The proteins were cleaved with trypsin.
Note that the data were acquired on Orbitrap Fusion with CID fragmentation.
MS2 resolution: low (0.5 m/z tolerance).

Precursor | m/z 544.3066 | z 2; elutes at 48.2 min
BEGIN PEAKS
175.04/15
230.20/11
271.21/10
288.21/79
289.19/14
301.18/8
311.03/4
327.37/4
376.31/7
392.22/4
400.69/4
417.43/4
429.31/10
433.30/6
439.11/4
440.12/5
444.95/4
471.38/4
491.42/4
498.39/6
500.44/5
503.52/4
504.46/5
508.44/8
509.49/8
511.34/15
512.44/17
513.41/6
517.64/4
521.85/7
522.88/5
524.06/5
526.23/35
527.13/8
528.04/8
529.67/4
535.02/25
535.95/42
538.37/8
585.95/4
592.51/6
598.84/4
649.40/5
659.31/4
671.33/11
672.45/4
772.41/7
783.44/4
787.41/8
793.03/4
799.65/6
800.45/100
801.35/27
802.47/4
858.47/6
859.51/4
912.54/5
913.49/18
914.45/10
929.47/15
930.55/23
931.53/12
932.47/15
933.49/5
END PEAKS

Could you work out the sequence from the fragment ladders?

Since the precursor at m/z 544.3066 has charge 2+, its neutral mass is 1086.599 Da.

y series, read from the C-terminus, beginning at water plus a proton (19.018):
y1 175.04: +156.02 = R
y2 288.21: +113.17 = L/I
y? 659.31: +371.10 = unidentified residues
y? 787.41: +128.10 = Q
Spacing between the final y ion and MH+: 300.20 = A with the terminal +229.16

b ladder from the N-terminus, baseline proton = 1.007:
b1 301.18: +300.17 = A with the terminal +229.16
b2 429.31: +128.13 = Q
b4 671.33: +242.02 = possibly E + L/I, or N + Q
b5 800.45: +129.12 = E
b6 913.49: +113.04 = L/I
How far from the last b ion to MH+ minus water? 156.11 = R

From these steps alone: (+229.16)-AQ<242.02>ELR. I and L are not distinguished.

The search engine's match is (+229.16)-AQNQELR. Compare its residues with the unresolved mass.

NQ accounts for the 242.02 gap (calc. 242.102).
Whole peptide: calculated 1086.598 Da, measured 1086.599.

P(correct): 90%
Identified fragments: 800.45 b5 | 288.21 y2 | 526.23 b3-NH3 | 801.35 b5 iso1 | 913.49 b6 | 175.04 y1 | 671.33 b4 | 429.31 b2 | 271.21 y2-NH3 | 914.45 b6 iso1 | 787.41 y6 | 527.13 b3-NH3 iso1 | 301.18 b1 | 772.41 a5 | 672.45 b4 iso1 | 659.31 y5 | 783.44 b5-NH3